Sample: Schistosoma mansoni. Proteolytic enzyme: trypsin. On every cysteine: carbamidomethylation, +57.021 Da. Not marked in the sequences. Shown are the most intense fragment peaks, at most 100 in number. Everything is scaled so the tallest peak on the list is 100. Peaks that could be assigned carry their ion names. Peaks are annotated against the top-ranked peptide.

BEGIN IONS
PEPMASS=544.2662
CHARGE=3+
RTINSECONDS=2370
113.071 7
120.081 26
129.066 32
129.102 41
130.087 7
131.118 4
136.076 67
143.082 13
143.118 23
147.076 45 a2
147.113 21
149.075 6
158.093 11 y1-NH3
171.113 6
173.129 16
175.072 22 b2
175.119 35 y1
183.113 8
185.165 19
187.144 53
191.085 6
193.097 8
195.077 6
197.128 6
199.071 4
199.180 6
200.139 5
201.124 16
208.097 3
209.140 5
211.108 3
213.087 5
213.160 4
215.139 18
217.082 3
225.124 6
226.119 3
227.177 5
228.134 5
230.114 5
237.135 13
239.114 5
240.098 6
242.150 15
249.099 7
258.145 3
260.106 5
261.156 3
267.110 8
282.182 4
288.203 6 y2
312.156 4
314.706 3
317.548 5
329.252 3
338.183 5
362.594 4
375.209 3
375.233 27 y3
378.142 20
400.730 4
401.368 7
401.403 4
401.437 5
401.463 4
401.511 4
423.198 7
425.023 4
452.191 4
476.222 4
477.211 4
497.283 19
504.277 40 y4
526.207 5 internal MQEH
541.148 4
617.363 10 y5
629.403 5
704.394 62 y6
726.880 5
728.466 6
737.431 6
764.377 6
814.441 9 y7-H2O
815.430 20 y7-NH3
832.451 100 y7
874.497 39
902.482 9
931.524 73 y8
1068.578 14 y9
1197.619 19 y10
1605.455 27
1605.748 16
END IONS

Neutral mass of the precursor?
The m/z less the proton mass (1.00728), all multiplied by 3, is 1629.777 Da.

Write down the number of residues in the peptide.
The peptide has 14 residues.

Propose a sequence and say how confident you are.
SSMQEHVQSIESLR
Confidence: firm